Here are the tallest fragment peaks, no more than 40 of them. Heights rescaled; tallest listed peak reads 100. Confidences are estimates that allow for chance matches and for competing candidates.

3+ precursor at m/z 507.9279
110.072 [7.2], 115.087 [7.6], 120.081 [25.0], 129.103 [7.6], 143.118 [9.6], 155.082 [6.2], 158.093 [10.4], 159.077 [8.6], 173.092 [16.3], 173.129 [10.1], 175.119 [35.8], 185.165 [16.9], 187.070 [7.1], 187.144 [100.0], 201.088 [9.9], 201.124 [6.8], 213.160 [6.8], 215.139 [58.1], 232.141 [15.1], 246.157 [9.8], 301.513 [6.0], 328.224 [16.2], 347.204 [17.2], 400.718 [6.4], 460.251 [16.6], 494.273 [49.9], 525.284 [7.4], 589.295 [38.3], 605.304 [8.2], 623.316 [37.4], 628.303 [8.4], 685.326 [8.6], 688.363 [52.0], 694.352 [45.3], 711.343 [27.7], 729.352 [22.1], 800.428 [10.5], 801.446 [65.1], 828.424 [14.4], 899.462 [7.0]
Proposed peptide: ADDRGLTVAEFTAR
Match confidence: 0.99
Share of listed intensity explained: 41% | Backbone bonds with an ion: 9 of 13 | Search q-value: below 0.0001 | Observed mass: 1520.762 Da
Assigned peaks: 175.119: y1; 246.157: y2; 347.204: y3; 494.273: y4; 623.316: y5; 694.352: y6; 187.070: b2; 628.303: b6; 729.352: b7; 828.424: b8; 899.462: b9; 158.093: y1-17; 605.304: y5-18; 711.343: b7-18; 159.077: a2; 800.428: a8; 120.081: imm F
Probable second peptide in the scan: TLLVEVEGR, 2+, precursor 508.29. Ions: 215.139: b2; 232.141: y2; 328.224: b3; 460.251: y4; 589.295: y5; 688.363: y6; 801.446: y7

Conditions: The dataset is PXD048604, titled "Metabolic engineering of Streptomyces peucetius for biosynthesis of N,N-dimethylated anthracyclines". Organism: Streptomyces peucetius subsp. caesius. Peptides were generated by digestion with trypsin. The instrument was Q Exactive HF, and the fragmentation method was HCD.